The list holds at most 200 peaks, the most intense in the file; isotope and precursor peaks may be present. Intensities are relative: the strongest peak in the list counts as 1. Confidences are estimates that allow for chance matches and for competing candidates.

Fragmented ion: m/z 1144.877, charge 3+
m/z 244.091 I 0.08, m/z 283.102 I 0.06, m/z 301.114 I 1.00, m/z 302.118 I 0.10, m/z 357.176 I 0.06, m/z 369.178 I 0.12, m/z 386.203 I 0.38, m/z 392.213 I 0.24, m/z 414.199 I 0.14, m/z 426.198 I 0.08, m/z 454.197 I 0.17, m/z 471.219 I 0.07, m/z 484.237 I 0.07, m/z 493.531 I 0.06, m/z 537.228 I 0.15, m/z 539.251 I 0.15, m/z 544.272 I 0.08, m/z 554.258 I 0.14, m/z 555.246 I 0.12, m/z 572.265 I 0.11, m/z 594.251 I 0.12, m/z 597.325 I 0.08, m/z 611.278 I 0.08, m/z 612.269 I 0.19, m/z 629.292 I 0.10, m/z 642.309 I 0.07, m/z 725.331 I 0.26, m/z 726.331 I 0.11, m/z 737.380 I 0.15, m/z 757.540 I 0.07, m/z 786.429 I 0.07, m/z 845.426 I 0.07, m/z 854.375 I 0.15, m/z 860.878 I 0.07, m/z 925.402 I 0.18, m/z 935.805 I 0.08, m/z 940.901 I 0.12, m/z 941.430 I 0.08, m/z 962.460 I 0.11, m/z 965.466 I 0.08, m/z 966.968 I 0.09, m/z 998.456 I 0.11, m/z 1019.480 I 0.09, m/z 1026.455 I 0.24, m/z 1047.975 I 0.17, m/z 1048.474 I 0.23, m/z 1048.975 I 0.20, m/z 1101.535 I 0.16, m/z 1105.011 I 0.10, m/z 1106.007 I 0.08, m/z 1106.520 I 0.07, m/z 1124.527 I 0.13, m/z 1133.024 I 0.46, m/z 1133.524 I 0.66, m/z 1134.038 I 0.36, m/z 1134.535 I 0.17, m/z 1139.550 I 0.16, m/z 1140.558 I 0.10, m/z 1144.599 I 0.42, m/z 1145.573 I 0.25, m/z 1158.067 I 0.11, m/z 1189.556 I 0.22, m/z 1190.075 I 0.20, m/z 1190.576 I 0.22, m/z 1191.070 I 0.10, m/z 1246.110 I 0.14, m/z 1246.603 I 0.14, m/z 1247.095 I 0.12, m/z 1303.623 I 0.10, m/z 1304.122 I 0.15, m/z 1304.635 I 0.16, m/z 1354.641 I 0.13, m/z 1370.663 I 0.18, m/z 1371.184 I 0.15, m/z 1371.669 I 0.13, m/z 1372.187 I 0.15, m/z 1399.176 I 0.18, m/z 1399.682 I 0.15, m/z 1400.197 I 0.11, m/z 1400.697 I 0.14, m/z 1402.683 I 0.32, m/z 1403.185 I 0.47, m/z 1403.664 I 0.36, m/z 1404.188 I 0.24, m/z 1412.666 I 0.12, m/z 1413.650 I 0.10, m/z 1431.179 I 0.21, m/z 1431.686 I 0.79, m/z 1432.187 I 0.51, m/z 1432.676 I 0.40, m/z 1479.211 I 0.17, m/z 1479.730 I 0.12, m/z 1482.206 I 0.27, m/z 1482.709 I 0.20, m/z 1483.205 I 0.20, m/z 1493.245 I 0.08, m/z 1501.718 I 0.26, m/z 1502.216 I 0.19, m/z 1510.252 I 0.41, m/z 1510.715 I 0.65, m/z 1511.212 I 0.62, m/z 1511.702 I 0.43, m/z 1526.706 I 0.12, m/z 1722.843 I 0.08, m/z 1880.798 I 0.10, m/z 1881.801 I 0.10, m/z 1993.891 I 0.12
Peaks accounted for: 301.11 b3; 1133.52 y20++ iso1; 1403.19 y25++ iso1; 1133.02 y20++; 1510.25 y28++; 386.20 a4; 1403.66 y25++ iso2; 1134.04 y20++ iso2; 1402.68 y25++; 725.33 y6; 1501.72 y28-NH3++; 1026.46 y9; 392.21 y4; 1404.19 y25++ iso3; 1048.47 y18++ iso1; 1190.58 y21++ iso2; 1189.56 y21++; 1431.18 y26++; 1048.98 y18++ iso2; 1190.08 y21++ iso1; 1502.22 y28-NH3++ iso1; 612.27 b7-NH3; 925.40 y8; 1399.18 y26-CH4SO++; 1370.66 y25-CH4SO++; 1134.54 y20++ iso3; 454.20 b5-NH3; 1047.98 y18++; 1304.64 y23++ iso2; 1139.55 y10; 1371.18 y25-CH4SO++ iso1; 1399.68 y26-CH4SO++ iso1; 539.25 y5; 1372.19 y25-CH4SO++ iso3; 1304.12 y23++ iso1; 854.38 y7; 1246.60 y22++ iso1; 414.20 b4; 1400.70 y26-CH4SO++ iso3; 1246.11 y22++; 554.26 b6-H2O; 1124.53 y20-NH3++; 1354.64 b26++; 1371.67 y25-CH4SO++ iso2; 940.90 y16++; 1412.67 y12; 1993.89 y17; 1526.71 y13; 1247.10 y22++ iso2; 555.25 b6-NH3; 726.33 y6 iso1; 1400.20 y26-CH4SO++ iso2; 962.46 y9-CH4SO; 572.27 b6; 1303.62 y23++; 1140.56 y10 iso1; 1881.80 y16 iso1; 1413.65 y12 iso1; 1880.80 y16; 302.12 b3 iso1; 1191.07 y21++ iso3; 629.29 b7; 244.09 int. EN; 597.33 int. PTDLIG; 544.27 a6; 611.28 b7-H2O; 471.22 b5; 860.88 y15++; 283.10 b3-H2O; 357.18 int. ENL
Proposed peptides:
  GENLGTGPTDLIGLTIC[+57.0215]GHNC[+57.0215]LLTAEWM[+15.9949]SASK, probability 99%
Modifications: carbamidomethylation on C17, carbamidomethylation on C21 and oxidation on M28 | Chemical formula: C145H234N40O50S3 | Matched intensity: 64% | From protein: Exocyst complex component 2 (EXOC2, Q96KP1) | Taxon: Homo sapiens | Precursor neutral mass: 3431.609 Da

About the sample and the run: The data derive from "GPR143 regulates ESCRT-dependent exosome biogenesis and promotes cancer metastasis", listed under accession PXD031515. The sample was sourced from Homo sapiens. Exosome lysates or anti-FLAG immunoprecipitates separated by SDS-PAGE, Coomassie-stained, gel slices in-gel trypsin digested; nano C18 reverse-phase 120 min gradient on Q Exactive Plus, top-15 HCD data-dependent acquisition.